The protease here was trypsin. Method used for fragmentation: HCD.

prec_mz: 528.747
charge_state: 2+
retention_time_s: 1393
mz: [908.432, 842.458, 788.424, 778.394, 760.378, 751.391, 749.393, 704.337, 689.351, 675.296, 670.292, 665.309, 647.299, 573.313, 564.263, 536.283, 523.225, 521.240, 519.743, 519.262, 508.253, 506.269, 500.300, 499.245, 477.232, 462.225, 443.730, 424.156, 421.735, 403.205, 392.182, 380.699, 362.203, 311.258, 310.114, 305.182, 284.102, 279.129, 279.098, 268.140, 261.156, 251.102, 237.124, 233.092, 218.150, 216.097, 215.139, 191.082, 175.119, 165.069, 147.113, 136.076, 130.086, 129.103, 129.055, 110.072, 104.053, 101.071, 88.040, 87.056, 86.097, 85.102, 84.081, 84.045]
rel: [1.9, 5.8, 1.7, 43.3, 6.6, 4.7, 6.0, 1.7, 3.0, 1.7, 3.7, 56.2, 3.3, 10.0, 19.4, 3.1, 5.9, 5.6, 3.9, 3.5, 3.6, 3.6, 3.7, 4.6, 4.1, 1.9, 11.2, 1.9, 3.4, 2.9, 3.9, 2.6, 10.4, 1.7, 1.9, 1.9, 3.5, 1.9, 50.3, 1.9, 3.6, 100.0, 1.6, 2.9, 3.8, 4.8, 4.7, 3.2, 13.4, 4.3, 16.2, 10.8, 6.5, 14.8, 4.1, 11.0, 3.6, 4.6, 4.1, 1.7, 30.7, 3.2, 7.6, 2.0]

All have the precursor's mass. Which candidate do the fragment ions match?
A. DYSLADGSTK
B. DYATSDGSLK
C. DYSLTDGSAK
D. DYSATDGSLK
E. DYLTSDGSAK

Select E (DYLTSDGSAK). b and y ions matched in the spectrum: 3 for A, 3 for B, 7 for C, 3 for D and 10 for E.

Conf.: secure, 99%
Marked peaks: 251.102 (a_2), 665.309 (y_7), 279.098 (b_2), 778.394 (y_8), 86.097 (imm L/I), 564.263 (y_6), 147.113 (y_1), 129.103 (y_1-18), 136.076 (imm Y), 362.203 (y_4), 84.081 (imm K-17), 760.378 (y_8-18), 130.086 (y_1-17), 216.097 (int GSA), 215.139 (int LT), 477.232 (y_5), 88.040 (a_1), 392.182 (b_3), 519.743 (parent-18^2), 218.150 (y_2), 647.299 (y_7-18), 380.699 (y_8-18^2), 305.182 (y_3), 462.225 (y_9-18^2)